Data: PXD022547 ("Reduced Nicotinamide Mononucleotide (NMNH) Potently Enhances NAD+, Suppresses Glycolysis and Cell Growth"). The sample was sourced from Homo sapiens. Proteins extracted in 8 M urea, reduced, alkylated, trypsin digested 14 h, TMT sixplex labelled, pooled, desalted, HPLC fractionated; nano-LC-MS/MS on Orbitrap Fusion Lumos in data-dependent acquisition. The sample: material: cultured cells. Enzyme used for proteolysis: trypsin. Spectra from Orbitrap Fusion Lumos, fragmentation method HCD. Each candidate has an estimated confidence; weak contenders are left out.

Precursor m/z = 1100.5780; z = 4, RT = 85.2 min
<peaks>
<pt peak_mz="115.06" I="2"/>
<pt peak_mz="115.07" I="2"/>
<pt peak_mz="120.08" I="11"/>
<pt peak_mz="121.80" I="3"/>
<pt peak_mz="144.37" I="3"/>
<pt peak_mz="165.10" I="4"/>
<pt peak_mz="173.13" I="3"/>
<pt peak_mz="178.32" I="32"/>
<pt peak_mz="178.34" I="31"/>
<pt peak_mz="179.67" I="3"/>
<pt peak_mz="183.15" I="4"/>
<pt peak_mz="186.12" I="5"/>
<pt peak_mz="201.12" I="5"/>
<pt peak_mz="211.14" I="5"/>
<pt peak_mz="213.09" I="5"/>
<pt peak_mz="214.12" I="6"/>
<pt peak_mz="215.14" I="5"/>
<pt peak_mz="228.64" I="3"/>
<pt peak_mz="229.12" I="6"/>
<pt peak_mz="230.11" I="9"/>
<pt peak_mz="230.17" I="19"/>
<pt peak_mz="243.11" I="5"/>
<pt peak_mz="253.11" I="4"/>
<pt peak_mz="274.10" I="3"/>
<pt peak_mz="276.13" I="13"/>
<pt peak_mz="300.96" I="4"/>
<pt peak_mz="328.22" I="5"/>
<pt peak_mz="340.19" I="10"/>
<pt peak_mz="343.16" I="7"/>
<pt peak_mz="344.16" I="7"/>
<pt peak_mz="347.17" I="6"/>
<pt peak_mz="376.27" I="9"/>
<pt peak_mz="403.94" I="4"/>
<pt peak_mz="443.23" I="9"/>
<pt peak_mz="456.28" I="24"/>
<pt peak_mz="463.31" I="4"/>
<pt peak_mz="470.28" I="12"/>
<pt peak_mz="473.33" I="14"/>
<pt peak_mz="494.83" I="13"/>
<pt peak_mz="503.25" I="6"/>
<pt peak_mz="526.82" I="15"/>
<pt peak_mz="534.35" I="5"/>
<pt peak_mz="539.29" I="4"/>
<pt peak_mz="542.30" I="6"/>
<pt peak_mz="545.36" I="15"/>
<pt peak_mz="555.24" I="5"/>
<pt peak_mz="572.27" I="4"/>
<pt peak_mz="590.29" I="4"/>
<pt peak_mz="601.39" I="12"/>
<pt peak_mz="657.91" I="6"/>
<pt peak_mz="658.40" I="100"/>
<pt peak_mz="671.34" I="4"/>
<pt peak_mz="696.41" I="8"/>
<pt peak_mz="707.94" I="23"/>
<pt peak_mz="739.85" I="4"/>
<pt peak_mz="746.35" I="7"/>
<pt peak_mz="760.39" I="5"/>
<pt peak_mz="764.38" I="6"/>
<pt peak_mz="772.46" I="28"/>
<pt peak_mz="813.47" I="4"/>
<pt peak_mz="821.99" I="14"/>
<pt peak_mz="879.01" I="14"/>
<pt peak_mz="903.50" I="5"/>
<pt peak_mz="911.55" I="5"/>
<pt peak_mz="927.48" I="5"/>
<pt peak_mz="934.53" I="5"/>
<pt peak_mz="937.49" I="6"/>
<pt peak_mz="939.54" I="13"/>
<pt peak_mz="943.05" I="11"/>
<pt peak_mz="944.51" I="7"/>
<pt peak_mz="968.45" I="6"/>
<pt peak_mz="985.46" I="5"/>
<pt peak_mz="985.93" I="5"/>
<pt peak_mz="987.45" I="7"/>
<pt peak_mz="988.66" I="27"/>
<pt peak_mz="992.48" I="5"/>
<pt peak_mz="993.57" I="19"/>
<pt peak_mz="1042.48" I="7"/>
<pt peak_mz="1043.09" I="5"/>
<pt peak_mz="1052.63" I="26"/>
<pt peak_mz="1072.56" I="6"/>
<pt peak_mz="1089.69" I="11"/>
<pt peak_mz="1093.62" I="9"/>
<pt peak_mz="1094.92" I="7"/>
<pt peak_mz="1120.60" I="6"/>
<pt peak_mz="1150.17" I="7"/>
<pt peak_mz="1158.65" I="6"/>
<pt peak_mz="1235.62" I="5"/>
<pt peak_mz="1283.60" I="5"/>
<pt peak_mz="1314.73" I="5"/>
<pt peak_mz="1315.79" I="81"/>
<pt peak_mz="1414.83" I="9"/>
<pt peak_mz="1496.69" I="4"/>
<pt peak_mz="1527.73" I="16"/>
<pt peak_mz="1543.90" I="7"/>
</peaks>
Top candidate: FQAEASEK(tmt)DSSSMMQTLLTVTQNVEVPETPK(tmt)ASK(tmt)
How sure: near certain
Calculated mass: 4398.2907 Da | Matched intensity: 61% | Protein: Melanoma-associated antigen D2 (MAGED2, Q9UNF1) | Position in protein: 14-47 | Order taken from the database: F1-Q2, E4-K8, M13-L17, P27-E28, P30-K31
Explained peaks: Imm-F (120.08), internal-TV-CO (173.13), internal-NV-CO (186.12), internal-TV (201.12), internal-NV (214.12), internal-TL (215.14), internal-VE (229.12), internal-QT (230.11), intact tag (230.17), internal-QN (243.11), b2 (276.13), internal-TLL (328.22), internal-NVE (343.16), internal-TQN (344.16), b3 (347.17), y1 (376.27), internal-VTQN (443.23), internal-QTLL (456.28), y2 (463.31), y5^2+ (494.83), y3 (534.35), y6^2+ (545.36), y8^2+ (658.40), y9^2+ (707.94), b12-H2O^2+ (739.85), y10^2+ (772.46), y11-NH3^2+ (813.47), y11^2+ (821.99), y12^2+ (879.01), y13-NH3^2+ (934.53), y13^2+ (943.05), b16-H2O^2+ (985.46), b16-NH3^2+ (985.93), y5 (988.66), y14^2+ (993.57), b17-NH3^2+ (1042.48), y15^2+ (1043.09), y6 (1089.69), y16^2+ (1093.62), b8 (1120.60), y17^2+ (1150.17), b9 (1235.62), y8 (1315.79), b12 (1496.69), y10 (1543.90)